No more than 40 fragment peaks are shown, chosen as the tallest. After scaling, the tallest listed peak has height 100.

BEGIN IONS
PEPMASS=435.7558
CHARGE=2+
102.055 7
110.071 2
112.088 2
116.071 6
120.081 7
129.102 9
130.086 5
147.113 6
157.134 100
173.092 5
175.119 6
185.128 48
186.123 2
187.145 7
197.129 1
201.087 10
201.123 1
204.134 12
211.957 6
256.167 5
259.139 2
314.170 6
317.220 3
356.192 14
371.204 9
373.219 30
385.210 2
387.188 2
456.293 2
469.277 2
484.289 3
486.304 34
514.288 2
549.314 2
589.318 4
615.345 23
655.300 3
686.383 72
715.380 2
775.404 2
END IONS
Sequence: ALAELPSR(+14.02) [toss-up, 45%]
Marked peaks:
373.219	y3
486.304	y4
615.345	y5
686.383	y6
185.128	b2
256.167	b3
385.210	b4
259.139	y2-NH3
356.192	y3-NH3
469.277	y4-NH3
157.134	a2
173.092	int AE-CO
201.087	int AE
314.170	int LAE
102.055	E immonium

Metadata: The analysed material came from Bacillus subtilis subsp. subtilis str. 168. Recorded for this sample: strain: 168. Proteins were proteolysed with trypsin. Acquisition instrument: Q Exactive.